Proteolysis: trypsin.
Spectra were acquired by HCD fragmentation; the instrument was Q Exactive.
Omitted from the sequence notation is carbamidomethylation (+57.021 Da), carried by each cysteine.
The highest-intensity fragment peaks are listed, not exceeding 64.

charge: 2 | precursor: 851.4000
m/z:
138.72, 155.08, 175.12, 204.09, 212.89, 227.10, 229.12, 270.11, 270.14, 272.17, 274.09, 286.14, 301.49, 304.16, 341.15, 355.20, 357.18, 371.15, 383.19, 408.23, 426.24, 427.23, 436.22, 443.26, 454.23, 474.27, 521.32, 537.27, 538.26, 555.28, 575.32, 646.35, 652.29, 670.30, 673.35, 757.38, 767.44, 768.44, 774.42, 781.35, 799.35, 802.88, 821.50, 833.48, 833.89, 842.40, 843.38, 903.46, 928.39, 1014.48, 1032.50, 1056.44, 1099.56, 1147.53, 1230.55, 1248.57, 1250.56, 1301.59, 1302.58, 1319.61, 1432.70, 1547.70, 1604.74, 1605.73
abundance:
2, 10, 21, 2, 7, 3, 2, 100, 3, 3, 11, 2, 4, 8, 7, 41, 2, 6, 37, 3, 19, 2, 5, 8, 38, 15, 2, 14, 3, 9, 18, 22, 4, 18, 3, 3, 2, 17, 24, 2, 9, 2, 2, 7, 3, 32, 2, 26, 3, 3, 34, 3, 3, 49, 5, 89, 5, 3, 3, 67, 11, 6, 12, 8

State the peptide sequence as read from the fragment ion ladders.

With a charge of 2+, the precursor at m/z 851.4000 amounts to 1700.785 Da as a neutral molecule.

y series, read from the C-terminus, starting from water plus a proton (19.018):
y1 175.12: +156.10 = R
y2 304.16: +129.04 = E
y4 474.27: +170.11 = a gap that could be A + V, or G + L/I
y5 575.32: +101.05 = T
y6 646.35: +71.03 = A
y7 774.42: +128.07 = Q
y8 903.46: +129.04 = E
y9 1032.50: +129.04 = E
y10 1147.53: +115.03 = D
y11 1248.57: +101.04 = T
y12 1319.61: +71.04 = A
y13 1432.70: +113.09 = L/I
y15 1604.74: +172.04 = a gap that could be D + G
Subtract the last y ion from the whole peptide (MH+): 97.05 = P

Beginning at a proton (1.007), read the b ions from the N-terminus:
b2 155.08: +154.07 = a gap that could be G + P
b3 270.11: +115.03 = D
b4 383.19: +113.08 = L/I
b5 454.23: +71.04 = A
b6 555.28: +101.05 = T
b7 670.30: +115.02 = D
b8 799.35: +129.05 = E
b9 928.39: +129.04 = E
b10 1056.44: +128.05 = Q

From b 155.08, y 1604.74 and the neutral mass: 57.02 = G

Together the steps give PGDLATDEEQAT<gap 170.11>ER, with each open stretch written as its mass. Any L could be I.

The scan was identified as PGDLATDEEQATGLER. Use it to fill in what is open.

170.11: GL, 170.106 by calculation
Total: 1700.785 Da calculated, 1700.785 Da from the precursor.

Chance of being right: 99%
Identified fragments:
* 155.08 = b2
* 175.12 = y1
* 229.12 = internal DL
* 270.11 = b3
* 286.14 = internal GDL
* 304.16 = y2
* 355.20 = a4
* 357.18 = internal GDLA
* 383.19 = b4
* 426.24 = a5
* 436.22 = b5-H2O
* 454.23 = b5
* 474.27 = y4
* 537.27 = b6-H2O
* 555.28 = b6
* 575.32 = y5
* 646.35 = y6
* 652.29 = b7-H2O
* 670.30 = b7
* 757.38 = y7-NH3
* 774.42 = y7
* 799.35 = b8
* 802.88 = y15²⁺
* 842.40 = p-H2O²⁺
* 903.46 = y8
* 928.39 = b9
* 1014.48 = y9-H2O
* 1032.50 = y9
* 1056.44 = b10
* 1147.53 = y10
* 1230.55 = y11-H2O
* 1248.57 = y11
* 1301.59 = y12-H2O
* 1302.58 = y12-NH3
* 1319.61 = y12
* 1432.70 = y13
* 1604.74 = y15